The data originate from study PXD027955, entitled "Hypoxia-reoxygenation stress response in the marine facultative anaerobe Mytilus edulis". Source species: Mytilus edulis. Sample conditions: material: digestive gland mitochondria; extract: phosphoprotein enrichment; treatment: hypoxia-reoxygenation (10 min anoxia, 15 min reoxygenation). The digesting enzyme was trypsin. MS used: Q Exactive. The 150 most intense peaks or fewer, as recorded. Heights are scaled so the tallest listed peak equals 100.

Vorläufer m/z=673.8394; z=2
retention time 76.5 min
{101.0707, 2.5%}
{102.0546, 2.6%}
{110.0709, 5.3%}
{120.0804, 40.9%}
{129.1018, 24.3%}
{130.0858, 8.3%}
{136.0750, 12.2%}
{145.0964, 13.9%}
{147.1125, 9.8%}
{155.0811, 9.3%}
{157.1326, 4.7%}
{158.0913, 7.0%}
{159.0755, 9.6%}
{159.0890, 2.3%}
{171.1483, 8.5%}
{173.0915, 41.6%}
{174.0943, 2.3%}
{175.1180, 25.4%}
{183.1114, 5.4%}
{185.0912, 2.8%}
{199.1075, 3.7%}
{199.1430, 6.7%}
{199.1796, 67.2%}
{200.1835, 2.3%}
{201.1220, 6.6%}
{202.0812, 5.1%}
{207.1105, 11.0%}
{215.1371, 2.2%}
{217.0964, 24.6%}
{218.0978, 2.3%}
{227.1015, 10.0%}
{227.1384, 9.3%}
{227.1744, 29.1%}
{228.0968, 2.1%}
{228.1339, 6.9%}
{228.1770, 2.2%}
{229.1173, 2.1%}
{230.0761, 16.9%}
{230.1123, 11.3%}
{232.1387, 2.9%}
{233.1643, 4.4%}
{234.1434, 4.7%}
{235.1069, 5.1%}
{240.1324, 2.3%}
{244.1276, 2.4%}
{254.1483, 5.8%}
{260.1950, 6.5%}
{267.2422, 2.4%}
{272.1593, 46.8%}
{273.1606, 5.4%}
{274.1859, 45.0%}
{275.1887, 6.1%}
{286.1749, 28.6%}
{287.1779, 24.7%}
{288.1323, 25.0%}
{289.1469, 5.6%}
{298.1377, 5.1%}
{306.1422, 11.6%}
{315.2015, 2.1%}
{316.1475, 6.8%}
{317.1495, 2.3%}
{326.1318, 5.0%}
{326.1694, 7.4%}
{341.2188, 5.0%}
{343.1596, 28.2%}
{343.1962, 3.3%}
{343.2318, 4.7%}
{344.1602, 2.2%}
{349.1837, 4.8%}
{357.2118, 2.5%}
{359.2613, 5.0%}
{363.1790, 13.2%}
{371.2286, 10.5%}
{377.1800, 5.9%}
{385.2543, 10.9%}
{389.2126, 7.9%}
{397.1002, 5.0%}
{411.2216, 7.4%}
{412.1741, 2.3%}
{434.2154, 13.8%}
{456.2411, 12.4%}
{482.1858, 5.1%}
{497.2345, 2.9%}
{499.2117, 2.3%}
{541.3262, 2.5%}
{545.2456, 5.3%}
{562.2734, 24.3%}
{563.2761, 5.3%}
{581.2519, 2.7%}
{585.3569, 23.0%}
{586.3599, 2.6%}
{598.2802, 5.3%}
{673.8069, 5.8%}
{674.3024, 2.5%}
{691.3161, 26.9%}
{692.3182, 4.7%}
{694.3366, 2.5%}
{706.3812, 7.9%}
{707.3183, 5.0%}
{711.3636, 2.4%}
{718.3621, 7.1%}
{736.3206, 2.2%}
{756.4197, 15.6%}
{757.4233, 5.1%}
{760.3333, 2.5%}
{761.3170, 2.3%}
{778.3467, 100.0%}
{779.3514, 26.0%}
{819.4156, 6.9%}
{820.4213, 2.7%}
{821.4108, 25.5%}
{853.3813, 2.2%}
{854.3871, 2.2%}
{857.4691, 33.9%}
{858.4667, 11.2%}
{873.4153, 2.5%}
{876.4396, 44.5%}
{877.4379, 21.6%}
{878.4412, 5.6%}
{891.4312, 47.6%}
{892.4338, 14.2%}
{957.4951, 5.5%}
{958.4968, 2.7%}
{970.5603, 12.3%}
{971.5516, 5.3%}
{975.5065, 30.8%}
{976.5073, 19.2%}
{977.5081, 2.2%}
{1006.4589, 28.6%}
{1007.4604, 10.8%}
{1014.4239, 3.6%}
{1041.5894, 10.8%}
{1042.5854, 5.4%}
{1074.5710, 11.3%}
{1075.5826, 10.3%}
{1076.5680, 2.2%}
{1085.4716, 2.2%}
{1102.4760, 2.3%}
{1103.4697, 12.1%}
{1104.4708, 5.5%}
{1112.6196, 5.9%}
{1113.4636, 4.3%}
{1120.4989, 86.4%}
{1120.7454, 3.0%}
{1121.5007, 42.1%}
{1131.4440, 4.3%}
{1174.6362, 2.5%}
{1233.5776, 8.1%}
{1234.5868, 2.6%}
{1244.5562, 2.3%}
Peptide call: LLNDLSEQAGMR (prob. 99%)
Calculated monoisotopic mass: 1345.6660 Da | Mass error: -1.3 ppm | Intensity explained: 39% | Bonds covered: 10 of 11
Identified fragments: y1 +R (175.12), y3 +GM (363.18), y4 +A (434.22), y5 +Q (562.27), y6 +E (691.32), y7 +S (778.35), y8 +L (891.43), y9 +D (1006.46), y10 +N (1120.50), y11 +L (1233.58), b2 +LL (227.17), b3 +N (341.22), b4 +D (456.24), y1-NH3 (158.09), y5-NH3 (545.25), y7-H2O (760.33), y7-NH3 (761.32), y8-H2O (873.42), y10-NH3 (1103.47), a2 (199.18), int DLS-H2O (298.14), int DLS (316.15), int LND (343.16), Imm-Q (101.07), Imm-E (102.05), a2 isotope (200.18), b2 isotope (228.18), int DLS isotope (317.15), int LND isotope (344.16), y5 isotope (563.28), y6 isotope (692.32), y7 isotope (779.35), y8 isotope (892.43), y9 isotope (1007.46), y10-NH3 isotope (1104.47), y10 isotope (1121.50), y11 isotope (1234.59)